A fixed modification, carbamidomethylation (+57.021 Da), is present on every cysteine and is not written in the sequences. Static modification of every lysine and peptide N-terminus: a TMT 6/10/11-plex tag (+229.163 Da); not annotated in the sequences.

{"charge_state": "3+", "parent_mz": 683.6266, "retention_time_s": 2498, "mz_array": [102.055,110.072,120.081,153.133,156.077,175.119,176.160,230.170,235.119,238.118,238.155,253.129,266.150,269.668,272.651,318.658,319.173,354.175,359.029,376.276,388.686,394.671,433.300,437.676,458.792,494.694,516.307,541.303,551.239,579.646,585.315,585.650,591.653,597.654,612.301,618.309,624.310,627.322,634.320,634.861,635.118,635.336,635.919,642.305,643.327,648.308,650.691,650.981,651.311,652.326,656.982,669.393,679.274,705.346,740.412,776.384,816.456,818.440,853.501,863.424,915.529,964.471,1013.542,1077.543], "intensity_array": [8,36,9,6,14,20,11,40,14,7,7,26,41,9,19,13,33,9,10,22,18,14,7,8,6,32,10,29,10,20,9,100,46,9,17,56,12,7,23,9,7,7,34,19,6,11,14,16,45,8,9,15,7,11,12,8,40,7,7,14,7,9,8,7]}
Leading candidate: S[+79.9663]RT[+79.9663]AS[+79.9663]LTSAASIDGSR
Confidence in the match: 0.90
Modifications: phosphorylation on S1, phosphorylation on T3 and phosphorylation on S5; Theoretical neutral mass: 2047.8581 Da; Precursor mass error: -0.1 ppm; From protein: Protein NDRG2 (Ndrg2, Q9QYG0); Taxon: Mus musculus; Measured neutral mass: 2047.858 Da; Stretches of unproven order: S1-S5, S11-D13, G14-S15
Peak identities:
y1: 175.119
y3: 319.173
y6: 634.320
y7: 705.346
y8: 776.384
y9: 863.424
y10: 964.471
y11: 1077.543
b3-H3PO4++: 318.658
b4-H3PO4++: 354.175
b5-H3PO4++: 437.676
whole tag: 230.170

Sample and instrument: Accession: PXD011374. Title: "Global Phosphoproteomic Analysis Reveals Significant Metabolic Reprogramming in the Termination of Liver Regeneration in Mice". This sample is of Mus musculus origin. Sample details: material: liver; extract: phosphopeptides (IMAC enrichment). The proteins underwent trypsin digestion. Acquired on Q Exactive Plus with HCD.